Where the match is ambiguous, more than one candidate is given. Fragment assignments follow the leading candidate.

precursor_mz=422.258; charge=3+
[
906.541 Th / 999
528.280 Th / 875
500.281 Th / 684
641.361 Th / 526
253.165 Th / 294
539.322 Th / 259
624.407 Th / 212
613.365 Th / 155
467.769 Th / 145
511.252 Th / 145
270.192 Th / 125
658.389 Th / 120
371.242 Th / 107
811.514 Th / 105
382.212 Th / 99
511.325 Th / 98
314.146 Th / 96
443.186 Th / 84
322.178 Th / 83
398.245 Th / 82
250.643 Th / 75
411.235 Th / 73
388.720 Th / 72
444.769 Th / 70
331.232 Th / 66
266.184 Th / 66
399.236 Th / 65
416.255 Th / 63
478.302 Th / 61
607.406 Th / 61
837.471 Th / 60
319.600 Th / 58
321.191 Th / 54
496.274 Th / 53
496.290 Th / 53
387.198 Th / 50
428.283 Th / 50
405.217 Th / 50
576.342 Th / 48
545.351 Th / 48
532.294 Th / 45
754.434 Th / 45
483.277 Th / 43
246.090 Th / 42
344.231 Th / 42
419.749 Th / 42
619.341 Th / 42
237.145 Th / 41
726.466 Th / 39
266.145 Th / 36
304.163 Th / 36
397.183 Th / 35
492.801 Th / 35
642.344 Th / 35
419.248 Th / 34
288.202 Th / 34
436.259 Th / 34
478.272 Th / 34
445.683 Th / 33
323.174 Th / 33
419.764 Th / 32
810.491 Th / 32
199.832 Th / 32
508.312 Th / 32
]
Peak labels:
- 331.232: y3
- 428.283: y4
- 511.325: y5
- 624.407: y6
- 576.342: y10²⁺
- 270.192: b2
- 399.236: b3
- 528.280: b4
- 641.361: b5
- 754.434: b6
- 837.471: b7
- 419.248: b7²⁺
- 467.769: b8²⁺
- 253.165: b2-NH3
- 382.212: b3-NH3
- 511.252: b4-NH3
- 371.242: a3
- 500.281: a4
- 613.365: a5
- 416.255: precursor-H2O³⁺
Proposed peptides:
1) LREELLT(-h2o)PIAK [90%]
Chemical formula: C58H101N15O16; Bond coverage: 8 of 10; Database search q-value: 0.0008; Source protein: 3-methylmercaptopropionyl-CoA dehydrogenase (CCNA_03504, A0A0H3CCF5); Protein's organism: Caulobacter vibrioides

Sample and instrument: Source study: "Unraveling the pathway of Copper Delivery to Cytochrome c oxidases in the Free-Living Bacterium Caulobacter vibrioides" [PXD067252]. Derived from Caulobacter vibrioides NA1000. Sample conditions: strain: NA1000; material: whole cells. Digested with trypsin. Data were collected on timsTOF Pro.